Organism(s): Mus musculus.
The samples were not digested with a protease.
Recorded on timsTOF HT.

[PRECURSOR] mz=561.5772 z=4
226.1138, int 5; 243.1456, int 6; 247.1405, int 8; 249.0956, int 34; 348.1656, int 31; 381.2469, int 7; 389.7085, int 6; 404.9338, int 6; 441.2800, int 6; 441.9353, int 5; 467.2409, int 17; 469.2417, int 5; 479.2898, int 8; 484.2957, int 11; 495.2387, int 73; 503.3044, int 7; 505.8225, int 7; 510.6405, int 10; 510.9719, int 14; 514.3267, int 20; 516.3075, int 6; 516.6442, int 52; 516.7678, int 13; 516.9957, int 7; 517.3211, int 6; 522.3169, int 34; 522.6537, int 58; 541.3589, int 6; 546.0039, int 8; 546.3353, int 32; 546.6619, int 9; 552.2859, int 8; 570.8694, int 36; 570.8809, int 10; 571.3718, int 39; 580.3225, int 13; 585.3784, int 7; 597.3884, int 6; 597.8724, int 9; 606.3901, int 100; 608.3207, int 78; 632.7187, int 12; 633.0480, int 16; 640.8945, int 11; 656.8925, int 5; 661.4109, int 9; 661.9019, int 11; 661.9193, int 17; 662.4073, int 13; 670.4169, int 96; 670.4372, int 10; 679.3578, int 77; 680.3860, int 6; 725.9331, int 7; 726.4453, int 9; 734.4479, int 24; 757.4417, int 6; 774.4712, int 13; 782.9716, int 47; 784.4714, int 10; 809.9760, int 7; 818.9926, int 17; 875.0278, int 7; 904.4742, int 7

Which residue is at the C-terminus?
Arginine, i.e. R.

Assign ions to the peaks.
514.3267	y8++
570.8694	y9++
606.3901	y10++
670.4169	y11++
734.4479	y12++
782.9716	y13++
522.3169	y13+++
546.0039	y14+++
875.0278	y15++
632.7187	y16+++
249.0956	b2
348.1656	b3
495.2387	b4
608.3207	b5
679.3578	b6
904.4742	b8
516.7678	b9++
552.2859	b10++
505.8225	y8-NH3++
597.3884	y10-H2O++
597.8724	y10-NH3++
661.4109	y11-H2O++
661.9019	y11-NH3++
725.9331	y12-NH3++
774.4712	y13-NH3++
809.9760	y14-NH3++
467.2409	a4
580.3225	a5
522.6537	y13+++ isotope
571.3718	y9++ isotope
633.0480	y16+++ isotope
662.4073	y11-NH3++ isotope

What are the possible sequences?
(pyro)-QHVFLAPQQALSLLQRVRR [almost certain, 99%]

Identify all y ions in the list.
y8, y9, y10, y11, y12, y13, y14, y15 and y16.

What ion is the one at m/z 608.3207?
The m/z 608.3207 peak is b5, meaning the first 5 residues (QHVFL), charge 1+.

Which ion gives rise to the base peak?
For m/z 606.3901, the assignment is y10++: the last 10 residues (ALSLLQRVRR), charge 2+.